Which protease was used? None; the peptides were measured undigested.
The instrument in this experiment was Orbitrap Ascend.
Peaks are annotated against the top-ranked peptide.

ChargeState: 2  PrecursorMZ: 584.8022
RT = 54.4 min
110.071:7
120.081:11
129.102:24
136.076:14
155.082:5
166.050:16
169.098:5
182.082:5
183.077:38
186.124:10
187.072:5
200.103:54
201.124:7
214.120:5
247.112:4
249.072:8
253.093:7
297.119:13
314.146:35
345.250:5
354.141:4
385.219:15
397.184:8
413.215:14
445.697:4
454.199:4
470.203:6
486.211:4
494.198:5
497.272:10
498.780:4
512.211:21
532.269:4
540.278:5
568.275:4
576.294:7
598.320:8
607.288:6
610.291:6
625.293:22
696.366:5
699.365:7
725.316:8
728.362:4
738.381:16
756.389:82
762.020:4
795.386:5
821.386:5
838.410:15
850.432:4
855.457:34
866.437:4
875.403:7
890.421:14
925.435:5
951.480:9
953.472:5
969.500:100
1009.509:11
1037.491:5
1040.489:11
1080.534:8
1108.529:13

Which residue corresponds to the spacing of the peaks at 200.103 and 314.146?
Delta = 114.043; match: asparagine (N) (residue mass 114.043).

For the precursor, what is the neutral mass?
The value is 1167.590 Da, the product of (m/z − 1.00728) and 2.

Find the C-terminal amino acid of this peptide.
Leucine or isoleucine, i.e. L/I.

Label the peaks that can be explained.
110.071 Imm-H | 183.077 b2-NH3 | 186.124 internal NV-CO | 200.103 b2 | 214.120 internal NV | 253.093 internal HD | 297.119 b3-NH3 | 314.146 b3 | 354.141 internal THD | 385.219 a4 | 397.184 internal GTTH | 413.215 b4 | 454.199 b9-NH3 2+ | 497.272 y4 | 540.278 y10-H2O 2+ | 576.294 prec-NH3 2+ | 598.320 y5 | 699.365 y6 | 738.381 y7-H2O | 756.389 y7 | 855.457 y8 | 969.500 y9 | 1080.534 y10-NH3

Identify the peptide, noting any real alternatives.
AQNVGTTHDLL [almost certain, 99%]